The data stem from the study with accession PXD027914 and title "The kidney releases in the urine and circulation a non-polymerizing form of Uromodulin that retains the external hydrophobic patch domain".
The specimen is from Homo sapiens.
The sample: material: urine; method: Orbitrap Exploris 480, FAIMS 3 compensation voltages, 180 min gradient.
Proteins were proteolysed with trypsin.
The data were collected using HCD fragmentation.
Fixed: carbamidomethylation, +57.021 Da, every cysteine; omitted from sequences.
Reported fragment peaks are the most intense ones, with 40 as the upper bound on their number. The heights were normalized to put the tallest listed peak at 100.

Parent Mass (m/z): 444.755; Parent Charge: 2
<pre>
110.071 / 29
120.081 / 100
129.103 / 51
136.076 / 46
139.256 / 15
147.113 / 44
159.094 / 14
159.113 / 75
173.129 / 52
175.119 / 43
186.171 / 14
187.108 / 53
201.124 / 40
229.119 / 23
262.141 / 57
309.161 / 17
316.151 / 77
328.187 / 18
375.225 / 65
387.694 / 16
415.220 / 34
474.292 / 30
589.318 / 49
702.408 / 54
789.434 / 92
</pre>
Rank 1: VSLDVLDK
ID confidence: 99%
Runners-up: n/a
Modified residues: none
Chemical formula: C39H69N9O14
Explained intensity: 73%
Protein's organism: Homo sapiens
Precursor neutral mass: 887.495 Da
Termini: one end was not made by the enzyme
Residues whose order the peaks leave open: none
Labelled peaks:
129.103	y1-H2O
147.113	y1
159.113	a2
173.129	internal SL-CO
187.108	b2
201.124	internal SL
229.119	internal LD
262.141	y2
316.151	internal SLD
328.187	internal LDV
375.225	y3
415.220	b4
474.292	y4
589.318	y5
702.408	y6
789.434	y7